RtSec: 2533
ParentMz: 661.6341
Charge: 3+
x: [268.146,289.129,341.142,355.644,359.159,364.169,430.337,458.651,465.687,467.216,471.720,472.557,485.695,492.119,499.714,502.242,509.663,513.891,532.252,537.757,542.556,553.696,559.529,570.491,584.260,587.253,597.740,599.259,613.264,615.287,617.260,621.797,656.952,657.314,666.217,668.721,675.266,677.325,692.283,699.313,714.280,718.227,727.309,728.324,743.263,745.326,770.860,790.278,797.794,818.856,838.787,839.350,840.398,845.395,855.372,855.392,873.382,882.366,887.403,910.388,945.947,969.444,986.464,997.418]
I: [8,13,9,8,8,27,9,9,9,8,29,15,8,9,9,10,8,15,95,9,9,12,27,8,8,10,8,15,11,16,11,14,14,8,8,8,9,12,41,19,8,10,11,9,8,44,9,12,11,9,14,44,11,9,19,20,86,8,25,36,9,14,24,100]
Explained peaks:
289.129,y2-H2O
532.252,y5
599.259,b6-H2O
617.260,b6
692.283,y6
727.309,b7-H2O
745.326,b7
839.350,y7
855.372,b8-H2O
873.382,b8
910.388,y8
969.444,b9-NH3
986.464,b9
997.418,y9
Top hit: GTHFSSQQISAFC(cam)PAGC(cam)K
Confidence in the match: very strong, 99%
Modified residues: carbamidomethylation on C13 and carbamidomethylation on C17
Calculated mass: 1981.8775 Da
Explained intensity: 49%
Cleavages seen: 8 of 17
Measured neutral mass: 1981.880 Da

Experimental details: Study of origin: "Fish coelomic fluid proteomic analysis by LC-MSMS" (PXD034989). Enzyme: trypsin. MS instrument: timsTOF Pro.